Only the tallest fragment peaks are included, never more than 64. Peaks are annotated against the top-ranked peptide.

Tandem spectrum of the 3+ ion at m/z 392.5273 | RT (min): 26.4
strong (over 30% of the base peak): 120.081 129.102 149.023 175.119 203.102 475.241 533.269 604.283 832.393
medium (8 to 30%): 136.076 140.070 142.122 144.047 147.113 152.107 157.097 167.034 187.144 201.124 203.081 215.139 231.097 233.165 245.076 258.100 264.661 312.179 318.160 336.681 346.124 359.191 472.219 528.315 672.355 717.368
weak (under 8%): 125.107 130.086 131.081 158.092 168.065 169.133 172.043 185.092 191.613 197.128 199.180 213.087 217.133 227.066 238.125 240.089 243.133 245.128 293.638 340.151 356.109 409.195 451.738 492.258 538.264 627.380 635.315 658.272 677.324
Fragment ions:
| m/z | ion |
|---|---|
| 175.119 | y1 +R |
| 312.179 | y2 +H |
| 475.241 | y3 +Y |
| 238.125 | y3++ |
| 604.283 | y4 +E |
| 717.368 | y5 +L |
| 359.191 | y5++ |
| 832.393 | y6 +D |
| 215.139 | b2 +LT |
| 158.092 | y1-NH3 |
| 293.638 | y4-H2O++ |
| 472.219 | y7-H2O++ |
| 197.128 | b2-H2O |
| 187.144 | a2 |
| 346.124 | int(TED) |
| 136.076 | imm Y |
Ranked matches:
1. LTEDLEYHR - 99%
Calculated monoisotopic mass: 1174.5619 Da; Precursor error: -1.5 ppm; Explained intensity: 35%; Cleavages seen: 7 of 8; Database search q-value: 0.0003; Species: Bos taurus; Observed mass: 1174.560 Da

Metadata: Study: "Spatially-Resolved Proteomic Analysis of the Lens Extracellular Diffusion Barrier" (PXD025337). Sampled organism(s): Bos taurus. Experimental condition: material: lens cortex (laser capture microdissected). Digestion of the proteins employed trypsin. These are HCD spectra acquired on Q Exactive Plus.